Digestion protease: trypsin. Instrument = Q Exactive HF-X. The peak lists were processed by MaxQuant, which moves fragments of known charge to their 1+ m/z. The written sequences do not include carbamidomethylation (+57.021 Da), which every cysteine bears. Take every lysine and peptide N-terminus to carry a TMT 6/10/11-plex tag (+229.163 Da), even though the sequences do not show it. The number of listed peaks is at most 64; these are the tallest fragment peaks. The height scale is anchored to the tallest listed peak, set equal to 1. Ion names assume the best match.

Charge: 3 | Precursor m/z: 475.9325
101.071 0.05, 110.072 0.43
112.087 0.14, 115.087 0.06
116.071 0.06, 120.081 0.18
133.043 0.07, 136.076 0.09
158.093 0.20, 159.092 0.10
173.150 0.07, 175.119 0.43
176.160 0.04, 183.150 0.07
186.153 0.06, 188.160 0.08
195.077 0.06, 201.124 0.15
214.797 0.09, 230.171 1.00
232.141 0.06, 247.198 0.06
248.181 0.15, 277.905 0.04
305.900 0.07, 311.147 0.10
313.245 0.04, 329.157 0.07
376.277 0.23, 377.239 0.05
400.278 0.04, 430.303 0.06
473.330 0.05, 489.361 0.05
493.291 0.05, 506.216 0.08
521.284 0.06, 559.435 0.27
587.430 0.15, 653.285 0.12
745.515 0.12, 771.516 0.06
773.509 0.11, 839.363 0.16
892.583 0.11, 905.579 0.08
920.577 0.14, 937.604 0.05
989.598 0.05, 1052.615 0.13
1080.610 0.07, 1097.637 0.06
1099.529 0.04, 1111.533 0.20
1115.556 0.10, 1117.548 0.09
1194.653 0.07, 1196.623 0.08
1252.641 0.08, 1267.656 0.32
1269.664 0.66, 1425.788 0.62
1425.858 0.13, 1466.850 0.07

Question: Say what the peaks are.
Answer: 112.087 [imm. R-NH3] | 120.081 [imm. F] | 133.043 [imm. C(cam)] | 158.093 [y(1)-NH3+] | 159.092 [imm. W] | 175.119 [y(1)+] | 230.171 [cleaved tag] | 232.141 [y(2)+] | 329.157 [y(3)-NH3+] | 506.216 [y(4)+] | 559.435 [a(1)+] | 587.430 [b(1)+] | 653.285 [y(5)+] | 745.515 [a(2)+] | 773.509 [b(2)+] | 839.363 [y(6)+] | 892.583 [a(3)+] | 920.577 [b(3)+] | 1052.615 [a(4)+] | 1080.610 [b(4)+] | 1194.653 [b(5)+] | 1425.788 [p+]

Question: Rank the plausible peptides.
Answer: KWFCNGR
Estimated confidence: 0.99

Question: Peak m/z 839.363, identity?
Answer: It is y(6)+ at m/z 839.363: the last 6 residues (WFCNGR), charge 1+.

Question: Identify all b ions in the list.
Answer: b1, b2, b3, b4 and b5.